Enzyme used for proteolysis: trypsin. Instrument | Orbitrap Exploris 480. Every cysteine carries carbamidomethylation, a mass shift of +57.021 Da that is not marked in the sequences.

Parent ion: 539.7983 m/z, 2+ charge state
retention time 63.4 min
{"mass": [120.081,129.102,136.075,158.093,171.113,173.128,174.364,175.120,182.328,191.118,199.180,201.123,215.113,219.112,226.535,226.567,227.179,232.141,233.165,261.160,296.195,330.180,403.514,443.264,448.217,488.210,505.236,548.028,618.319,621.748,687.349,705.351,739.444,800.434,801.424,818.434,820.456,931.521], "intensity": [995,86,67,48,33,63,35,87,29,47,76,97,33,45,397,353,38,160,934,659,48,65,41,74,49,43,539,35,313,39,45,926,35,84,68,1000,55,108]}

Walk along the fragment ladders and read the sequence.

From precursor m/z 539.7983 and charge 2+, the neutral mass comes to 1077.582 Da.

For the y series, read from the C-terminus and start from water plus a proton (19.018):
y1 175.120: +156.102 = R
y2 232.141: +57.021 = G
y4 448.217: +216.076 = a gap that fits D + T, or E + S (order open)
y5 505.236: +57.019 = G
y6 618.319: +113.083 = L/I
y7 705.351: +87.032 = S
y8 818.434: +113.083 = L/I
y9 931.521: +113.087 = L/I
Subtract the last y ion from the whole peptide (MH+): 147.07 = F

So far the sequence reads FLLSLG<216.076>GR, with masses in place of the unread parts. Any L could be I.

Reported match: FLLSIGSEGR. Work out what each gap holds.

The gap of 216.076 is SE, calculated 216.075.
Whole peptide: calculated 1077.582 Da, measured 1077.582.

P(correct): 99%
Fragment annotation: y1 = 175.120, y2 = 232.141, y4 = 448.217, y5 = 505.236, y6 = 618.319, y7 = 705.351, y8 = 818.434, y9 = 931.521, b2 = 261.160, y1-NH3 = 158.093, y2-NH3 = 215.113, y5-NH3 = 488.210, y7-H2O = 687.349, y8-H2O = 800.434, b4-H2O = 443.264, a2 = 233.165, int. IG = 171.113, int. LS-CO = 173.128, int. LS = 201.123, imm(F) = 120.081